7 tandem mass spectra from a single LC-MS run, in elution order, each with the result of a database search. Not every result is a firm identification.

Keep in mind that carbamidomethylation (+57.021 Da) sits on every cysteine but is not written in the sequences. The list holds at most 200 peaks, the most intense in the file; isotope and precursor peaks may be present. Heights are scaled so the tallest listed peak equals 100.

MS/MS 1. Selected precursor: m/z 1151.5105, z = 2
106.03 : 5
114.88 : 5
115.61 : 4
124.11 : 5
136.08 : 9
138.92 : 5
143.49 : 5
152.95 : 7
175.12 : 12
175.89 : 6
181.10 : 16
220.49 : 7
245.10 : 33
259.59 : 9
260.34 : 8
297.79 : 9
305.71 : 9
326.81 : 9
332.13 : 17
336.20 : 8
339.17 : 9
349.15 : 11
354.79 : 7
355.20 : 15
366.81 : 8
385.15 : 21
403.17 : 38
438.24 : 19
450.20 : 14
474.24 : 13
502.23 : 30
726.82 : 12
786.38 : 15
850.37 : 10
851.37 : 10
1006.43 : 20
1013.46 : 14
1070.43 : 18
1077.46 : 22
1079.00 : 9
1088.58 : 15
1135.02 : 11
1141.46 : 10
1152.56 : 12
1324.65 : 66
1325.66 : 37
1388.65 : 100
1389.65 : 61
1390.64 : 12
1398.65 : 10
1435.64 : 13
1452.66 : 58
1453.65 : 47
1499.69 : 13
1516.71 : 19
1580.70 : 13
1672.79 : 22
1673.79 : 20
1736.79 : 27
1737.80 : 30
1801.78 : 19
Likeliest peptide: M(+15.99)PSAVGYQPTLASEM(+31.99)GAMQER [0.20]; or M(+15.99)PSAVGYQPTLASEMGAM(+31.99)QER [0.15]; or something unlisted [0.65]
Fragment assignments (first sequence):
| m/z | ion |
|---|---|
| 1452.66 | y13 |
| 1453.65 | y13 isotope |
| 403.17 | b4 |
| 245.10 | b2 |
| 502.23 | b5 |
| 385.15 | b4-H2O |
| 438.24 | b5-CH4SO |
| 1070.43 | y9 |
| 332.13 | b3 |
| 181.10 | b2-CH4SO |
| 786.38 | b8-CH4SO |
| 355.20 | int PSAV |
| 474.24 | a5 |
| 1580.70 | y14 |
| 726.82 | y13 2+ |
| 175.12 | y1 |
| 349.15 | int GYQ |
| 1141.46 | y10 |
| 851.37 | b8 isotope |
| 850.37 | b8 |
| 339.17 | b4-CH4SO |
| 136.08 | imm Y |

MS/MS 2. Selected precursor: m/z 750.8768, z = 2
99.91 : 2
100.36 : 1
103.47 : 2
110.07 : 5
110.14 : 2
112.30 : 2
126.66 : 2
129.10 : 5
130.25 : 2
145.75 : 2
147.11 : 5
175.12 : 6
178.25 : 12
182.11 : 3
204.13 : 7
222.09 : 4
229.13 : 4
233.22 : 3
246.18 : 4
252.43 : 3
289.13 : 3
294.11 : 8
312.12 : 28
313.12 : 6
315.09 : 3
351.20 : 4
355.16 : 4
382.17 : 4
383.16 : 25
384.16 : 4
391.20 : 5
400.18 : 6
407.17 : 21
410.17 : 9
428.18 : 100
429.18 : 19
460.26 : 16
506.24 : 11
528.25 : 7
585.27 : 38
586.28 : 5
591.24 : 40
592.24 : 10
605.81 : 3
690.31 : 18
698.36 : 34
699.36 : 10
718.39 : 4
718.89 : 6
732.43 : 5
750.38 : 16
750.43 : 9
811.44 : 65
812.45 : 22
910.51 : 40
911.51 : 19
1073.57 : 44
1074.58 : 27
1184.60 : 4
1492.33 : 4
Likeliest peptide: STGAE(-18.01)YVILGHSER [0.50]; or ST(-18.01)GAEYVILGHSER [0.20]; or S(-18.01)TGAEYVILGHSER [0.15]
Protein match: Triosephosphate isomerase (tpiA, A0A2M8TS90)
Fragment assignments (first sequence):
| m/z | ion |
|---|---|
| 428.18 | b5 |
| 811.44 | y7 |
| 1073.57 | y9 |
| 591.24 | b6 |
| 910.51 | y8 |
| 585.27 | y5 |
| 698.36 | y6 |
| 1074.58 | y9 isotope |
| 812.45 | y7 isotope |
| 911.51 | y8 isotope |
| 429.18 | b5 isotope |
| 690.31 | b7 |
| 592.24 | b6 isotope |
| 699.36 | y6 isotope |
| 410.17 | b5-H2O |
| 528.25 | y4 |
| 175.12 | y1 |
| 400.18 | a5 |
| 110.07 | imm H |
| 391.20 | y3 |
| 586.28 | y5 isotope |
| 1184.60 | y10 |

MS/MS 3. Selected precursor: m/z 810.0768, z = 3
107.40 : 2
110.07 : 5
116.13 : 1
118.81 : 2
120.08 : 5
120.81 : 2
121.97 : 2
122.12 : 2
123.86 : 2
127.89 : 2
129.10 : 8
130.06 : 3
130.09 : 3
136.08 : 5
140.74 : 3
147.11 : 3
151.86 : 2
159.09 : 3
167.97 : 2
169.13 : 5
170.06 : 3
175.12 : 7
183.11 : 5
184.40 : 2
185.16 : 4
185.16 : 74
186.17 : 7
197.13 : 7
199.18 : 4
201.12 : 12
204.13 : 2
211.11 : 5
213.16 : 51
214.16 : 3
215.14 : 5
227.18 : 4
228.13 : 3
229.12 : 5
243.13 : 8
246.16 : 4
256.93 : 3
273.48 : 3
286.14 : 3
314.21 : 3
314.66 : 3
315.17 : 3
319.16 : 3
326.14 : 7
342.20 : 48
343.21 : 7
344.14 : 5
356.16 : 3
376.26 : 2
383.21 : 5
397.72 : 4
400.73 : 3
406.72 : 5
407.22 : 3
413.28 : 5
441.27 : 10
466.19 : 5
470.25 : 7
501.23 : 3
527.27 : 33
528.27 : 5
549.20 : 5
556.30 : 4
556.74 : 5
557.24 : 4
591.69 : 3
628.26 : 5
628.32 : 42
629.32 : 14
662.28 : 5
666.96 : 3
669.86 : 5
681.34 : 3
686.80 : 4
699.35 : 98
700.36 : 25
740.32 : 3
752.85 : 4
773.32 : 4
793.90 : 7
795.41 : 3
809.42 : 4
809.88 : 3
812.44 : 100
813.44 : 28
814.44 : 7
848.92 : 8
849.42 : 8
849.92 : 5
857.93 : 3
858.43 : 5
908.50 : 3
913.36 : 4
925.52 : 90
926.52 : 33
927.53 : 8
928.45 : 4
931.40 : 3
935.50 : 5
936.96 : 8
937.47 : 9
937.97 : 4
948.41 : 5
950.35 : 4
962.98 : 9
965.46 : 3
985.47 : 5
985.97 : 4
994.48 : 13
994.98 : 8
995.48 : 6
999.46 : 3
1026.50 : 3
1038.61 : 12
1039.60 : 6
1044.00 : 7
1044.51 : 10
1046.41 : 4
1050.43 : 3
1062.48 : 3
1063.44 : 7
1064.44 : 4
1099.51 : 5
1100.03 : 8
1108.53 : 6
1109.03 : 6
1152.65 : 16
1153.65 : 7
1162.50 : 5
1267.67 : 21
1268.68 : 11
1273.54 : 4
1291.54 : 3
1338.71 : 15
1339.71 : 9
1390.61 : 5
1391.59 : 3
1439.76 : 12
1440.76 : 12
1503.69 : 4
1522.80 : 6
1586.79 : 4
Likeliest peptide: VIEVN(+0.98)GTQM(+15.99)TADNIIIATGSHAR [0.99]
Theoretical neutral mass: 2427.2064 Da; Order not fixed by the main ion series: V1-I2, G6-T7
Fragment assignments:
| m/z | ion |
|---|---|
| 812.44 | y8 |
| 699.35 | y7 |
| 925.52 | y9 |
| 185.16 | a2 |
| 213.16 | b2 |
| 342.20 | b3 |
| 628.32 | y6 |
| 527.27 | y5 |
| 926.52 | y9 isotope |
| 813.44 | y8 isotope |
| 700.36 | y7 isotope |
| 1267.67 | y12 |
| 1152.65 | y11 |
| 1338.71 | y13 |
| 629.32 | y6 isotope |
| 994.48 | y19 2+ |
| 1440.76 | y14 isotope |
| 201.12 | int EV-CO |
| 1439.76 | y14 |
| 1038.61 | y10 |
| 1268.68 | y12 isotope |
| 441.27 | b4 |
| 1044.51 | y20 2+ isotope |
| 1339.71 | y13 isotope |
| 937.47 | y18 2+ isotope |
| 243.13 | int IE |
| 936.96 | y18 2+ |
| 994.98 | y19 2+ isotope |
| 927.53 | y9 2nd isotope |
| 1100.03 | y21-NH3 2+ |
| 848.92 | y16-H2O 2+ |
| 186.17 | a2 isotope |
| 1044.00 | y20 2+ |
| 343.21 | b3 isotope |
| 470.25 | y4 |
| 814.44 | y8 2nd isotope |
| 175.12 | y1 |
| 1153.65 | y11 isotope |
| 326.14 | int EVN(+0.98)-H2O |
| 793.90 | y15 2+ |
| 1109.03 | y21 2+ isotope |
| 1108.53 | y21 2+ |
| 995.48 | y19 2+ 2nd isotope |
| 1039.60 | y10 isotope |
| 1522.80 | y15-CH4SO |
| 110.07 | imm H |
| 985.47 | y19-H2O 2+ |
| 1390.61 | b13 |
| 413.28 | a4 |
| 383.21 | y3 |
| 406.72 | y8 2+ |
| 215.14 | int IE-CO |
| 344.14 | int EVN(+0.98) |
| 229.12 | int EV |
| 858.43 | y16 2+ isotope |
| 528.27 | y5 isotope |
| 211.11 | int EV-H2O |
| 669.86 | y13 2+ |
| 246.16 | y2 |
| 199.18 | int II-CO |
| 985.97 | y19-H2O 2+ isotope |
| 1586.79 | y15 |
| 227.18 | int II |
| 397.72 | y8-H2O 2+ |
| 928.45 | y18-NH3 2+ |
| 937.97 | y18 2+ 2nd isotope |
| 1503.69 | b14 |
| 556.30 | b5 |
| 908.50 | y9-NH3 |
| 314.21 | a3 |
| 857.93 | y16 2+ |
| 681.34 | y7-H2O |
| 795.41 | y8-NH3 |
| 407.22 | y8 2+ isotope |
| 228.13 | int NI |
| 314.66 | y6 2+ |
| 214.16 | b2 isotope |

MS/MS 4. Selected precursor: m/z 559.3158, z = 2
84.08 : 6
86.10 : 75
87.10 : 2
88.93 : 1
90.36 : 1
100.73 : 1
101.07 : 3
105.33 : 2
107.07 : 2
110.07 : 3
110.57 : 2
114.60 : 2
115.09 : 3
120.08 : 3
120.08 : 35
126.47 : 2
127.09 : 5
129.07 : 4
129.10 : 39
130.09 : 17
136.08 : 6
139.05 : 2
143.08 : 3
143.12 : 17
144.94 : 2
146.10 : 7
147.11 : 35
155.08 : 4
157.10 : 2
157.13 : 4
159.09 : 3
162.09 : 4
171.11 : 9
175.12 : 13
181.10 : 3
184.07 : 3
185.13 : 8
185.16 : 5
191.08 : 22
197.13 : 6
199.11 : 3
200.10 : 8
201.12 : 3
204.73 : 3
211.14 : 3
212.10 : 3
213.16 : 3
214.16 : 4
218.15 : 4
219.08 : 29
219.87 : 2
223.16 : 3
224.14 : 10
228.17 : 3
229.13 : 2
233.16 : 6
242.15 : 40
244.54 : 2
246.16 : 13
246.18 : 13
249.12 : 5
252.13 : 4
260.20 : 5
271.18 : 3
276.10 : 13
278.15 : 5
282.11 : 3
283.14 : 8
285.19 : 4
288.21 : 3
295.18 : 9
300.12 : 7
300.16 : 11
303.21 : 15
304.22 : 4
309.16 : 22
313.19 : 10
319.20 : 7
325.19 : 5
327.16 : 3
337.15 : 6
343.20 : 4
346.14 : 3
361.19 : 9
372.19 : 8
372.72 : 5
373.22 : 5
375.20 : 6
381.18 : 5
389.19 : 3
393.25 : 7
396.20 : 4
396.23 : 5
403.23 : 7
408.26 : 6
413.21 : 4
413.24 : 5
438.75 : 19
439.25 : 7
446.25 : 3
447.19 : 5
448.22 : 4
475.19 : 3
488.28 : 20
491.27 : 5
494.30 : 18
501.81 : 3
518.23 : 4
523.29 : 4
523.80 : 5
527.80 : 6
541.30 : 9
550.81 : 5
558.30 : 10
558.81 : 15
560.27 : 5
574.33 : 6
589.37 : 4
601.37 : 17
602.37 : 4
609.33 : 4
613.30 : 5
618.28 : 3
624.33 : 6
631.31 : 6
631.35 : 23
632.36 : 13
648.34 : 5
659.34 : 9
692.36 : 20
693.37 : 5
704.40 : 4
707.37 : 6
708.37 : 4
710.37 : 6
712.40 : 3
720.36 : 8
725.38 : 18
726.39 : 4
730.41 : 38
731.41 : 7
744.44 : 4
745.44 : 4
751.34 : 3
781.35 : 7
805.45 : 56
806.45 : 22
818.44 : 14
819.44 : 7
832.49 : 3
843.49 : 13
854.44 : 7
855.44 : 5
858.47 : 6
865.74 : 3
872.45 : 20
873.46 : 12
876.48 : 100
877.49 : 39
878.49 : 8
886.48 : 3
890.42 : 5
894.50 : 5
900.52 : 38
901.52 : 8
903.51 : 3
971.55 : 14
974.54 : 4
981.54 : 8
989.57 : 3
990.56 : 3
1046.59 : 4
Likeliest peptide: AGIALT(-18.01)DTFVK [0.65]; or AGIALTD(-18.01)TFVK [0.20]; or something unlisted [0.15]
Fragment assignments (first sequence):
| m/z | ion |
|---|---|
| 876.48 | y8 |
| 86.10 | imm L/I |
| 805.45 | y7 |
| 242.15 | b3 |
| 877.49 | y8 isotope |
| 129.10 | y1-H2O |
| 147.11 | y1 |
| 120.08 | imm F |
| 806.45 | y7 isotope |
| 692.36 | y6 |
| 872.45 | b9 |
| 438.75 | y8 2+ |
| 725.38 | b8 |
| 494.30 | y4 |
| 130.09 | y1-NH3 |
| 143.12 | int GI-CO |
| 246.18 | y2 |
| 873.46 | b9 isotope |
| 224.14 | b3-H2O |
| 313.19 | b4 |
| 171.11 | int GI |
| 295.18 | b4-H2O |
| 185.13 | int IA |
| 878.49 | y8 2nd isotope |
| 403.23 | y7 2+ |
| 393.25 | y3 |
| 439.25 | y8 2+ isotope |
| 854.44 | b9-H2O |
| 300.12 | int T(-18.01)DT |
| 84.08 | imm K-NH3 |
| 858.47 | y8-H2O |
| 707.37 | b8-H2O |
| 197.13 | int LT(-18.01) |
| 408.26 | b5-H2O |
| 624.33 | b7 |
| 249.12 | int TF |
| 447.19 | int T(-18.01)DTF |
| 855.44 | b9-H2O isotope |
| 523.80 | y10 2+ |
| 693.37 | y6 isotope |
| 550.81 | parent-NH3 2+ |
| 129.07 | b2 |
| 285.19 | a4 |
| 708.37 | b8-H2O isotope |
| 214.16 | a3 |
| 157.13 | int IA-CO |
| 609.33 | y5 |
| 1046.59 | y10 |
| 726.39 | b8 isotope |
| 413.21 | int LT(-18.01)DT |
| 989.57 | y9 |
| 990.56 | y9 isotope |
| 282.11 | int T(-18.01)DT-H2O |
| 228.17 | y2-H2O |
| 101.07 | a2 |
| 87.10 | imm L/I isotope |

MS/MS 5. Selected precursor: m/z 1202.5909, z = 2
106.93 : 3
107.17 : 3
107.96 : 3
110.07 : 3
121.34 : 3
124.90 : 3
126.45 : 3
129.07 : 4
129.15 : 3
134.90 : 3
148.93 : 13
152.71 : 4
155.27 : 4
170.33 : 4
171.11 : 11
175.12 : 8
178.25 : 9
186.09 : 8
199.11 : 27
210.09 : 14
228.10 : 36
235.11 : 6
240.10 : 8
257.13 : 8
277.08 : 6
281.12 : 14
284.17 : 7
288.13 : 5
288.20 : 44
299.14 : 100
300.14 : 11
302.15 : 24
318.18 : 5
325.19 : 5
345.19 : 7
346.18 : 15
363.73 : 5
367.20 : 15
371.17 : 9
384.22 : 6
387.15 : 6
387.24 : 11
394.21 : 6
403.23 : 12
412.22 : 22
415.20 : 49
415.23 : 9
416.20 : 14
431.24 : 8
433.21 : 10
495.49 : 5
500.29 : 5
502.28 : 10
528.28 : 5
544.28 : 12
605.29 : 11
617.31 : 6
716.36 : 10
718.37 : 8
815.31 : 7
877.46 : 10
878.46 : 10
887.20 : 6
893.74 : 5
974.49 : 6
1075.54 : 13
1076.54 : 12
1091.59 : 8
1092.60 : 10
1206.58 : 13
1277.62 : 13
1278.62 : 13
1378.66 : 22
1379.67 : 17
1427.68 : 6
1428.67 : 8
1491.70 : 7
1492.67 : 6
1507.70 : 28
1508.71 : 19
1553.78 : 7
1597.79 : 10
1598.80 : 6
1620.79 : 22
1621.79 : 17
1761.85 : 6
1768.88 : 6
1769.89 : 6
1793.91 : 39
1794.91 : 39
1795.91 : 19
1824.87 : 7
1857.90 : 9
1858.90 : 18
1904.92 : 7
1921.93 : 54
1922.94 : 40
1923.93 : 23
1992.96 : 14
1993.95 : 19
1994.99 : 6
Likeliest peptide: (+42.01)-ANAIAPGFIETAMTQQLSDDIR [0.70]; or something unlisted [0.30]
Fragment assignments:
| m/z | ion |
|---|---|
| 299.14 | b3 |
| 1921.93 | y17 |
| 288.20 | y2 |
| 1922.94 | y17 isotope |
| 228.10 | b2 |
| 1507.70 | y13 |
| 302.15 | int PGF |
| 1923.93 | y17 2nd isotope |
| 1620.79 | y14 |
| 1378.66 | y12 |
| 412.22 | b4 |
| 1508.71 | y13 isotope |
| 1993.95 | y18 isotope |
| 1379.67 | y12 isotope |
| 1621.79 | y14 isotope |
| 1992.96 | y18 |
| 210.09 | b2-H2O |
| 281.12 | b3-H2O |
| 1206.58 | y10 |
| 1075.54 | y9 |
| 1277.62 | y11 |
| 1278.62 | y11 isotope |
| 544.28 | int PGFIE |
| 1076.54 | y9 isotope |
| 403.23 | y3 |
| 605.29 | y5 |
| 300.14 | b3 isotope |
| 175.12 | y1 |
| 186.09 | int NA |
| 257.13 | int QQ |
| 718.37 | y6 |
| 1824.87 | y16 |
| 974.49 | y8 |
| 394.21 | b4-H2O |
| 384.22 | a4 |
| 318.18 | int GFI |

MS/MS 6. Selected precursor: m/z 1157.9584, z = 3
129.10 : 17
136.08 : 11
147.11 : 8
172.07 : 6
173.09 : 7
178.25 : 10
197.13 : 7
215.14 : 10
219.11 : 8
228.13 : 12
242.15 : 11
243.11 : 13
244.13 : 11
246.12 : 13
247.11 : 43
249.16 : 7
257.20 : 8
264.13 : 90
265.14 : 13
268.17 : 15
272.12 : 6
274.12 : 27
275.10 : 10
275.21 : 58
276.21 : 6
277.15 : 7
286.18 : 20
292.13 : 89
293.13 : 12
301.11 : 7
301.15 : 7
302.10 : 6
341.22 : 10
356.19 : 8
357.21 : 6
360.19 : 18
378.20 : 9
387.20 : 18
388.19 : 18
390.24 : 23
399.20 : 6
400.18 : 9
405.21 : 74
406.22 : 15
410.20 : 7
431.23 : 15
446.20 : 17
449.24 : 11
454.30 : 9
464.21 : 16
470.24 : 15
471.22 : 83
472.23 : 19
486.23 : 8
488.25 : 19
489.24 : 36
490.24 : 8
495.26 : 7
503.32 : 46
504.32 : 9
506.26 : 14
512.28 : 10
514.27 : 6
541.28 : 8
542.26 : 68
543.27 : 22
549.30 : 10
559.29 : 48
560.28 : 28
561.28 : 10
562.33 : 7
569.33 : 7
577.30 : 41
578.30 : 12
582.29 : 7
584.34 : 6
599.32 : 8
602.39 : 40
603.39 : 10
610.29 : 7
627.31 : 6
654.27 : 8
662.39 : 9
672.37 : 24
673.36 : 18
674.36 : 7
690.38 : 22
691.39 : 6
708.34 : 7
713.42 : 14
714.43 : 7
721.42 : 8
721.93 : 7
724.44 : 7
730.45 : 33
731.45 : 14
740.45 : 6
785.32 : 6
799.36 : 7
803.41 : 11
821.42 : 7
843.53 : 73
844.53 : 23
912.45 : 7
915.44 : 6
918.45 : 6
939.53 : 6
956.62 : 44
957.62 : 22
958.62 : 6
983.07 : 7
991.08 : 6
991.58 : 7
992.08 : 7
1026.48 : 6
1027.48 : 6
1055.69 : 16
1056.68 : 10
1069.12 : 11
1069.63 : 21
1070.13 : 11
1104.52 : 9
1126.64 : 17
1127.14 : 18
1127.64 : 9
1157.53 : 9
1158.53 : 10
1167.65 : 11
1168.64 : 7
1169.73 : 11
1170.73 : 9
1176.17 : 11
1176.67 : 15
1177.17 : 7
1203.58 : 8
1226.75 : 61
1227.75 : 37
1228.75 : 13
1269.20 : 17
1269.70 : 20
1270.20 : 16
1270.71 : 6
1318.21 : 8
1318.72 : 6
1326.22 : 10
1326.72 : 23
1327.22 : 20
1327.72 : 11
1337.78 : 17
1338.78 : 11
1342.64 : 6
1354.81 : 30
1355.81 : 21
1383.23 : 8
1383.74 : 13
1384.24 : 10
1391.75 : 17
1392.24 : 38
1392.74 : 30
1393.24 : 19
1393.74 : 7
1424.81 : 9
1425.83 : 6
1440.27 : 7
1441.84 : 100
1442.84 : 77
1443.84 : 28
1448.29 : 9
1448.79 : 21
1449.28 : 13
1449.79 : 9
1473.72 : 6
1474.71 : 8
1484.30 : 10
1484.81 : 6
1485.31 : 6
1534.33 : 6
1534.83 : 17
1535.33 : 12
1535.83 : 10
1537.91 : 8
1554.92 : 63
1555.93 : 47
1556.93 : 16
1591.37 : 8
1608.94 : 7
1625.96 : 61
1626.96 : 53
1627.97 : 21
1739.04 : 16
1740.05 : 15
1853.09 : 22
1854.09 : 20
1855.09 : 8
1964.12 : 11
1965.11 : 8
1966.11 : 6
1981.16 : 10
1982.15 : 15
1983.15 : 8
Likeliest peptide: QYITAIMNGEVN(+0.98)GVQNLALSQGNVILQVLDKK [0.95]
Theoretical neutral mass: 3470.8443 Da; Order not fixed by the main ion series: Q1-Y2, G9-E10, G13-V14
Fragment assignments:
| m/z | ion |
|---|---|
| 1441.84 | y13 |
| 264.13 | a2 |
| 292.13 | b2 |
| 1442.84 | y13 isotope |
| 405.21 | b3 |
| 843.53 | y7 |
| 1554.92 | y14 |
| 1226.75 | y11 |
| 1625.96 | y15 |
| 275.21 | y2 |
| 1626.96 | y15 isotope |
| 559.29 | b5-H2O |
| 1555.93 | y14 isotope |
| 503.32 | y4 |
| 956.62 | y8 |
| 577.30 | b5 |
| 602.39 | y5 |
| 1392.24 | y26 2+ isotope |
| 1227.75 | y11 isotope |
| 489.24 | b4-NH3 |
| 730.45 | y6 |
| 1354.81 | y12 |
| 1392.74 | y26 2+ 2nd isotope |
| 1443.84 | y13 2nd isotope |
| 560.28 | b5-NH3 |
| 274.12 | b2-H2O |
| 672.37 | b6-H2O |
| 390.24 | y3 |
| 1326.72 | y25 2+ isotope |
| 844.53 | y7 isotope |
| 1853.09 | y17 |
| 957.62 | y8 isotope |
| 690.38 | b6 |
| 1627.97 | y15 2nd isotope |
| 1355.81 | y12 isotope |
| 1448.79 | y27 2+ isotope |
| 1069.63 | y20 2+ isotope |
| 1327.22 | y25 2+ 2nd isotope |
| 1854.09 | y17 isotope |
| 1269.70 | y24 2+ isotope |
| 286.18 | int ITA |
| 1393.24 | y26 2+ 3rd isotope |
| 488.25 | b4-H2O |
| 1127.14 | y21 2+ isotope |
| 673.36 | b6-NH3 |
| 388.19 | b3-NH3 |
| 387.20 | b3-H2O |
| 360.19 | int YIT-H2O |
| 1337.78 | y12-NH3 |
| 129.10 | y1-H2O |
| 1269.20 | y24 2+ |
| 1534.83 | y29 2+ isotope |
| 1391.75 | y26 2+ |
| 1126.64 | y21 2+ |
| 1556.93 | y14 2nd isotope |
| 1270.20 | y24 2+ 2nd isotope |
| 1055.69 | y9 |
| 1739.04 | y16 |
| 1740.05 | y16 isotope |
| 1982.15 | y18 isotope |
| 406.22 | b3 isotope |
| 268.17 | int ITA-H2O |
| 1176.67 | y22 2+ isotope |
| 731.45 | y6 isotope |
| 506.26 | b4 |
| 713.42 | y6-NH3 |
| 1449.28 | y27 2+ 2nd isotope |
| 1383.74 | y26-NH3 2+ isotope |
| 1228.75 | y11 2nd isotope |
| 265.14 | a2 isotope |
| 243.11 | int QN |
| 1535.33 | y29 2+ 2nd isotope |
| 578.30 | b5 isotope |
| 228.13 | int VQ |
| 293.13 | b2 isotope |
| 1169.73 | y10 |
| 136.08 | imm Y |
| 1070.13 | y20 2+ 2nd isotope |
| 1338.78 | y12-NH3 isotope |
| 1327.72 | y25 2+ 3rd isotope |
| 1176.17 | y22 2+ |
| 449.24 | int YITA |
| 803.41 | b7-H2O |
| 244.13 | int DK |
| 1167.65 | y22-NH3 2+ |
| 1069.12 | y20 2+ |
| 242.15 | int LQ |
| 1964.12 | y18-NH3 |
| 341.22 | int LQV |
| 561.28 | b5-NH3 isotope |
| 549.30 | a5 |
| 1326.22 | y25 2+ |
| 1384.24 | y26-NH3 2+ 2nd isotope |
| 1981.16 | y18 |
| 215.14 | int IT |
| 1535.83 | y29 2+ 3rd isotope |
| 603.39 | y5 isotope |
| 1056.68 | y9 isotope |
| 275.10 | b2-NH3 |
| 662.39 | a6 |
| 400.18 | int NGEV |
| 504.32 | y4 isotope |
| 1127.64 | y21 2+ 2nd isotope |
| 378.20 | int YIT |
| 454.30 | int VILQ |
| 1424.81 | y13-NH3 |
| 1449.79 | y27 2+ 3rd isotope |
| 1448.29 | y27 2+ |
| 1170.73 | y10 isotope |
| 356.19 | int QNL |
| 1983.15 | y18 2nd isotope |
| 721.42 | y13 2+ |
| 1855.09 | y17 2nd isotope |
| 1203.58 | b11-NH3 |
| 490.24 | b4-NH3 isotope |
| 147.11 | y1 |
| 1965.11 | y18-NH3 isotope |
| 1537.91 | y14-NH3 |
| 1383.23 | y26-NH3 2+ |
| 257.20 | y2-H2O |
| 721.93 | y13 2+ isotope |
| 173.09 | int TA |
| 1177.17 | y22 2+ 2nd isotope |
| 991.58 | y18 2+ isotope |
| 821.42 | b7 |
| 674.36 | b6-NH3 isotope |
| 992.08 | y18 2+ 2nd isotope |
| 301.11 | int NGE |
| 249.16 | int YI-CO |
| 277.15 | int YI |
| 714.43 | y6-NH3 isotope |
| 1608.94 | y15-NH3 |
| 197.13 | int IT-H2O |
| 357.21 | y6-NH3 2+ |
| 691.39 | b6 isotope |
| 1425.83 | y13-NH3 isotope |
| 172.07 | int NG |
| 1534.33 | y29 2+ |
| 399.20 | int GVQN |
| 276.21 | y2 isotope |
| 991.08 | y18 2+ |
| 272.12 | int VN(+0.98)G |
| 1473.72 | b14-H2O |
| 958.62 | y8 2nd isotope |
| 1966.11 | y18-NH3 2nd isotope |
| 1270.71 | y24 2+ 3rd isotope |
| 918.45 | b8-NH3 |

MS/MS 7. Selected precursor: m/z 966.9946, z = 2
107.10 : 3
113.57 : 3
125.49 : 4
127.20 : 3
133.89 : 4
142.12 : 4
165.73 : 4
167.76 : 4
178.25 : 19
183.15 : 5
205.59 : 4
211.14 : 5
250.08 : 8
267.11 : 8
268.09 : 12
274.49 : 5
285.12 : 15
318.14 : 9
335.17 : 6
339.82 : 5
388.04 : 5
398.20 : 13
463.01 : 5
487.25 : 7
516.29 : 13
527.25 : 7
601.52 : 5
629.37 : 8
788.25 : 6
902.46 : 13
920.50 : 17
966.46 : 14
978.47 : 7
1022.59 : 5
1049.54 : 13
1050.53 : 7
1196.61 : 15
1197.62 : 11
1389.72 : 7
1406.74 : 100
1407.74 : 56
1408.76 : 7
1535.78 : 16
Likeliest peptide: (+42.01)-QNLEPLFEQYINNLR [0.90]
Theoretical neutral mass: 1931.9741 Da; Order not fixed by the main ion series: Q1-N2, P5-L6, Q9-Y10, N12-R15
Fragment assignments:
| m/z | ion |
|---|---|
| 1406.74 | y11 |
| 1407.74 | y11 isotope |
| 920.50 | y7 |
| 1535.78 | y12 |
| 285.12 | b2 |
| 1196.61 | y9 |
| 398.20 | b3 |
| 516.29 | y4 |
| 1049.54 | y8 |
| 268.09 | b2-NH3 |
| 1197.62 | y9 isotope |
| 267.11 | b2-H2O |
| 629.37 | y5 |
| 1389.72 | y11-NH3 |
| 527.25 | b4 |
| 1050.53 | y8 isotope |
| 1408.76 | y11 2nd isotope |
| 487.25 | int EPLF |
| 211.14 | int PL |
| 183.15 | int PL-CO |

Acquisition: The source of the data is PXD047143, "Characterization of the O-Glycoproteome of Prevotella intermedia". Sample: Prevotella intermedia ATCC 25611 = DSM 20706. Recorded for this sample: strain: ATCC 25611. The protease here was trypsin. Mass spectrometer: Orbitrap Fusion Lumos.